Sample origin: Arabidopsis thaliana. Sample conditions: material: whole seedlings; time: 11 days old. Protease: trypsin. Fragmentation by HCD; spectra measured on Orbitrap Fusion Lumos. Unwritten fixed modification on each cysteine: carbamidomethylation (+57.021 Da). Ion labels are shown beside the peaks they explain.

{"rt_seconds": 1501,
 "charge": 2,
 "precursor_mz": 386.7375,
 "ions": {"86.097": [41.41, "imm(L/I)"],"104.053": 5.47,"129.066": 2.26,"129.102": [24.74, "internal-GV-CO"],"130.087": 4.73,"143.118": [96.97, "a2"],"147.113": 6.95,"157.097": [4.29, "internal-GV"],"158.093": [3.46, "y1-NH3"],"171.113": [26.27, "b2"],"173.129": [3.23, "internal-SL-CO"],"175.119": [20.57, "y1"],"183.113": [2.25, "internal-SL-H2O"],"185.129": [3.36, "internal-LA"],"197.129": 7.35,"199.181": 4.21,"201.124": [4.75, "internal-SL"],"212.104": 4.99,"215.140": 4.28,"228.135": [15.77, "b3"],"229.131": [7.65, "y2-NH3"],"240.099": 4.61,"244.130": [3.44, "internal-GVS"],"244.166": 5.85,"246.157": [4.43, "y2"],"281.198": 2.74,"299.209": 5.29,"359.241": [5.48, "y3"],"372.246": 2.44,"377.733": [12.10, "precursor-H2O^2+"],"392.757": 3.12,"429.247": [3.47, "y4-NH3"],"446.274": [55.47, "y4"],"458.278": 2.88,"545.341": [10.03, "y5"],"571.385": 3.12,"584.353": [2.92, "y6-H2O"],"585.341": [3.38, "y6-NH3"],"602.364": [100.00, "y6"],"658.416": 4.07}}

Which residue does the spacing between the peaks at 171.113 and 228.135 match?
The step is 57.022; glycine (G) has residue mass 57.021 and matches it.

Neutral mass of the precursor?
771.460 Da, found by subtracting 1.00728 from the m/z and multiplying the difference by 2.

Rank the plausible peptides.
1. GLGVSLAR (0.99)

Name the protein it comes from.
Germin-like protein subfamily 3 member 3 (GER3, P94072), residues 84 to 91; number of other genes with the same peptide: 1.

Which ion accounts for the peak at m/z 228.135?
Ion b3 is the peak at m/z 228.135: the first 3 residues (GLG), charge 1+.